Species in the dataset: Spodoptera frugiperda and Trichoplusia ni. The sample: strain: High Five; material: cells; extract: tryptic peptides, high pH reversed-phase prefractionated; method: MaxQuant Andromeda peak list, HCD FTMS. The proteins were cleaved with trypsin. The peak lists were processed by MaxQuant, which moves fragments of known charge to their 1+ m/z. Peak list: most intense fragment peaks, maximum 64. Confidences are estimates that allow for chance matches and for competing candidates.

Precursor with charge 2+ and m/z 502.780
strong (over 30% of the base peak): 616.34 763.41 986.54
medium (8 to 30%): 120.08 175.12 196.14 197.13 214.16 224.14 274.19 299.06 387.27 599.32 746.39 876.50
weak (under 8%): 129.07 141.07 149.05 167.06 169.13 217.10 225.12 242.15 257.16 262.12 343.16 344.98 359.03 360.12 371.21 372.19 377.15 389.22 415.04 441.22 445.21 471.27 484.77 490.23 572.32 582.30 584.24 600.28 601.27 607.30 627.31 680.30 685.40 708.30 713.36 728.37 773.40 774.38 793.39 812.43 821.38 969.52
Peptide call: QLFNDLVR, probability 99%
PTMs: none
Molecular formula: C45H73N13O13
Monoisotopic mass: 1003.5451 Da
Protein match: Pyruvate kinase (LOC113500423, A0A7E5W8P4)
Residues: 398-405
Interpreted peaks:
y6: 763.41
y5: 616.34
immonium F: 120.08
y3: 387.27
a2: 214.16
y1: 175.12
y7: 876.50
y6-NH3: 746.39
b2-H2O: 224.14
y5-NH3: 599.32
y2: 274.19
b5-H2O: 600.28
b5-NH3: 601.27
b2: 242.15
FND internal: 377.15
FN internal: 262.12
b6-H2O: 713.36
b2-NH3: 225.12
b3-NH3: 372.19
b7-H2O: 812.43
b3-H2O: 371.21
y2-NH3: 257.16
LFND internal: 490.23
b3: 389.22
NDL internal: 343.16